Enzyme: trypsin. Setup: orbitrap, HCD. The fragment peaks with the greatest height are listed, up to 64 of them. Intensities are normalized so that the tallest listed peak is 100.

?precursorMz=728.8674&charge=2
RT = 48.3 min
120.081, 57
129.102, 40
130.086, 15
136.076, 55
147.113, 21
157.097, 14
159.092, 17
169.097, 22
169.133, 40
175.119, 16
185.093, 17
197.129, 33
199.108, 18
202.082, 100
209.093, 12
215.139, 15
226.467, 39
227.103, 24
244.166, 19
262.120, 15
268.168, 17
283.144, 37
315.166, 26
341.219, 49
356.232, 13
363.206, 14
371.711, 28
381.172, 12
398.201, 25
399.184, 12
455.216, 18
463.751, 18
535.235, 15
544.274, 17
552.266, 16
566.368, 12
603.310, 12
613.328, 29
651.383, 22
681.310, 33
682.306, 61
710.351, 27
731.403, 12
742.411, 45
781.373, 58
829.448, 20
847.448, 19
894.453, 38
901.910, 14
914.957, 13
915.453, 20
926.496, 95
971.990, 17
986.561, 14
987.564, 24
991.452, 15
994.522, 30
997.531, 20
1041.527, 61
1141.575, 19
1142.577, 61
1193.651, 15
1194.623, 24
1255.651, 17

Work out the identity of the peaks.
120.081 = imm. F | 129.102 = y1-18 | 130.086 = y1-17 | 147.113 = y1 | 202.082 = b2 | 315.166 = b3 | 398.201 = b4-18 | 399.184 = b4-17 | 535.235 = y5 | 682.306 = y6 | 781.373 = y7 | 894.453 = y8 | 1041.527 = y9 | 1142.577 = y10 | 1255.651 = y11

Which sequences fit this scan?
SNLTFLVFDDASK
Estimated confidence: very high, 99%